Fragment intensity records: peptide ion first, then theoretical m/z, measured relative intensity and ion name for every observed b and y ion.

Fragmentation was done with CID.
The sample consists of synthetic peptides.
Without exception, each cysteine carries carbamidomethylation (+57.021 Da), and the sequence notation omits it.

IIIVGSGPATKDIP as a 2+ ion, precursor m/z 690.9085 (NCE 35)
227.175/0.4 "b2"
229.155/0.4 "y2"
340.259/0.8 "b3"
344.182/0.2 "y3"
371.211/0.1 "y7²⁺"
439.328/0.7 "b4"
443.237/0.2 "y9²⁺"
472.277/0.5 "y4"
496.349/0.5 "b5"
521.282/0.4 "y11²⁺"
573.324/1.1 "y5"
576.835/27.4 "b12²⁺"
583.381/3.7 "b6"
633.377/100.0 "b13²⁺"
640.403/2.1 "b7"
644.361/0.6 "y6"
737.456/0.1 "b8"
741.414/1.3 "y7"
798.436/0.4 "y8"
808.493/0.7 "b9"
885.468/0.5 "y9"
909.540/1.3 "b10"
942.489/1.1 "y10"
1037.635/0.7 "b11"
1041.557/0.4 "y11"
1152.662/15.6 "b12"
1154.642/1.0 "y12"
1265.746/41.6 "b13"
1267.726/1.0 "y13"

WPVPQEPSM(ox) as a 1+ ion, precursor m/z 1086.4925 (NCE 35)
350.138/14.3 "y3"
383.208/3.4 "b3"
479.181/4.6 "y4"
480.261/1.0 "b4"
607.239/1.3 "y5"
608.319/5.4 "b5"
704.292/100.0 "y6"
737.362/55.7 "b6"
803.360/13.8 "y7"
834.414/1.2 "b7"
900.413/4.3 "y8"
921.446/17.4 "b8"

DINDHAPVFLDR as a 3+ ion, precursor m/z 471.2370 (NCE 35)
175.119/1.3 "y1"
202.119/2.0 "y3²⁺"
229.118/7.1 "b2"
275.653/9.8 "y4²⁺"
290.146/6.1 "y2"
298.127/0.2 "b5²⁺"
325.187/0.3 "y5²⁺"
333.646/0.7 "b6²⁺"
343.161/0.6 "b3"
373.713/9.2 "y6²⁺"
382.172/4.8 "b7²⁺"
403.230/16.9 "y3"
409.232/2.2 "y7²⁺"
431.706/19.0 "b8²⁺"
458.188/0.4 "b4"
477.761/1.4 "y8²⁺"
505.241/7.1 "b9²⁺"
535.275/4.0 "y9²⁺"
550.298/34.9 "y4"
561.783/2.7 "b10²⁺"
592.296/100.0 "y10²⁺"
595.247/0.7 "b5"
619.296/0.7 "b11²⁺"
649.367/3.8 "y5"
666.284/4.5 "b6"
746.420/1.7 "y6"
763.337/0.4 "b7"
817.457/0.3 "y7"
862.405/8.1 "b8"
1009.474/1.2 "b9"
1122.558/0.1 "b10"

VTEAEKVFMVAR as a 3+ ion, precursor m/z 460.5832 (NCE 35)
173.116/4.0 "y3²⁺"
175.119/0.6 "y1"
201.123/11.4 "b2"
238.636/0.6 "y4²⁺"
246.156/1.4 "y2"
312.170/9.3 "y5²⁺"
330.166/1.3 "b3"
345.224/5.0 "y3"
379.208/1.4 "b7²⁺"
401.203/0.6 "b4"
425.752/2.0 "y7²⁺"
452.742/2.7 "b8²⁺"
476.265/6.6 "y4"
490.273/4.1 "y8²⁺"
518.263/2.0 "b9²⁺"
525.792/7.9 "y9²⁺"
530.246/0.9 "b5"
567.797/1.4 "b10²⁺"
590.313/100.0 "y10²⁺"
603.315/0.3 "b11²⁺"
623.333/3.7 "y5"
640.837/25.7 "y11²⁺"
658.341/1.2 "b6"
722.402/0.5 "y6"
757.409/3.5 "b7"
850.497/0.1 "y7"
904.477/0.6 "b8"
1035.518/0.2 "b9"
1134.586/0.1 "b10"